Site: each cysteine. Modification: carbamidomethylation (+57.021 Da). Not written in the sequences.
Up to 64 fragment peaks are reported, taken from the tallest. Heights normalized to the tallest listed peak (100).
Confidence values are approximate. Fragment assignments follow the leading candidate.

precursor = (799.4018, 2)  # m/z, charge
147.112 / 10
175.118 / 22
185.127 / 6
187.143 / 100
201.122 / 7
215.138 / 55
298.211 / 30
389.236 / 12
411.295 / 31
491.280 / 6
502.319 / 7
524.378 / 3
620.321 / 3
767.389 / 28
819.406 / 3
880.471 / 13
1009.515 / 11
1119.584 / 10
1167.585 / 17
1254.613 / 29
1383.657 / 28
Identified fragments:
- 147.112: y1
- 187.143: a2
- 201.122: y2-NH3
- 215.138: b2
- 491.280: y5
- 620.321: y6
- 767.389: y7
- 880.471: y8
- 1009.515: y9
- 1167.585: y11
- 1254.613: y12
- 1383.657: y13
Suggested sequence: TLESGTELFETTAAK
Match confidence: confident, 99%
Also possible: nothing close
Modified residues: none
Chemical formula: C69H112N16O27
Precursor mass error: +0.5 ppm
Intensity explained: 71%
Bonds covered: 9 of 14
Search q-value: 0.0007
Precursor neutral mass: 1596.789 Da
Order taken from the database: T1-L2, G5-T6, T11-A14

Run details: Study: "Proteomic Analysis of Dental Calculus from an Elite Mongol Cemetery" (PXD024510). Conditions of this sample: organism: Homo sapiens; material: dental calculus (archaeological); extract: SP3 protein extraction, trypsin digest. Protein cleavage by trypsin. Recorded on Q Exactive.